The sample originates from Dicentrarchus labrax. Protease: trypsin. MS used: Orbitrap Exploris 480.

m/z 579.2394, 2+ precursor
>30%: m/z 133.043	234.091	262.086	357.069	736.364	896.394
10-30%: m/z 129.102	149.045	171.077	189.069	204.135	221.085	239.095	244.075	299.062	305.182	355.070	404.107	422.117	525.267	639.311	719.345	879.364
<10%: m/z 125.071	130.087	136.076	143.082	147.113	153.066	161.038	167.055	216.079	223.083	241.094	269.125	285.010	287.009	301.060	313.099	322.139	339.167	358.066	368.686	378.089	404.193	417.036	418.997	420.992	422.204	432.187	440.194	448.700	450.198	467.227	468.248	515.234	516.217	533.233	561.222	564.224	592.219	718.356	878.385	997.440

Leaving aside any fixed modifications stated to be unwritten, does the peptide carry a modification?
Yes, as follows: carbamidomethylation on C1 and carbamidomethylation on C3.

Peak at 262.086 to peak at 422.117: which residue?
The gap comes to 160.031. The residue that fits is cysteine (C) with carbamidomethylation, residue mass 160.031.

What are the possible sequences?
C(cam)TC(cam)PNGYTGK
Chance of being right: 0.99

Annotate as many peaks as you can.
| m/z | ion |
|---|---|
| 736.364 | y7 |
| 133.043 | a1 |
| 234.091 | a2 |
| 896.394 | y8 |
| 262.086 | b2 |
| 404.107 | b3-H2O |
| 305.182 | y3 |
| 204.135 | y2 |
| 244.075 | b2-H2O |
| 525.267 | y5 |
| 129.102 | y1-H2O |
| 639.311 | y6 |
| 422.117 | b3 |
| 879.364 | y8-NH3 |
| 147.113 | y1 |
| 448.700 | y8++ |
| 718.356 | y7-H2O |
| 432.187 | PNGY internal |
| 997.440 | y9 |
| 468.248 | y4 |
| 368.686 | y7++ |
| 269.125 | PNG internal |
| 322.139 | GYT internal |
| 533.233 | PNGYT internal |
| 136.076 | imm Y |
| 878.385 | y8-H2O |
| 130.087 | y1-NH3 |